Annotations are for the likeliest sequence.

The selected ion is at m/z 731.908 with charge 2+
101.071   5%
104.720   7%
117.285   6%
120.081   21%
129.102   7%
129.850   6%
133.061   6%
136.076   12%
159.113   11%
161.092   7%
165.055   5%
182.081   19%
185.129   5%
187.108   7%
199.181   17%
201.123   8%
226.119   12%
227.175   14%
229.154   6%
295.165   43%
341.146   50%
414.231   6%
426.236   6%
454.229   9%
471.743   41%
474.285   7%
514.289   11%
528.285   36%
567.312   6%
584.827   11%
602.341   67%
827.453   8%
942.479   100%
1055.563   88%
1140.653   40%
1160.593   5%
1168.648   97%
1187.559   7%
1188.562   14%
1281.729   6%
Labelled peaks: 101.071 -> immonium Q, 120.081 -> immonium F, 136.076 -> immonium Y, 182.081 -> y1, 199.181 -> II-CO internal, 226.119 -> QP internal, 227.175 -> II internal, 295.165 -> y2, 341.146 -> PQD internal, 414.231 -> b7++, 454.229 -> PQDI internal, 471.743 -> b8++, 474.285 -> b4, 528.285 -> b9++, 567.312 -> PQDII internal, 584.827 -> b10++, 602.341 -> b5, 827.453 -> b7, 942.479 -> b8, 1055.563 -> b9, 1140.653 -> a10, 1168.648 -> b10, 1281.729 -> b11
Proposed peptide: RLGFQPQDIIIY (prob. 99%)
Modifications: none
Monoisotopic mass: 1461.7980 Da
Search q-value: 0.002
Taxon: Homo sapiens
Cleavage: one end was not made by the enzyme

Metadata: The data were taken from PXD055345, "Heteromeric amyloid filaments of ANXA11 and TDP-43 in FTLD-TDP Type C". The sample is from Homo sapiens. Proteolysis was carried out with chymotrypsin. Acquisition: HCD on Q Exactive Plus.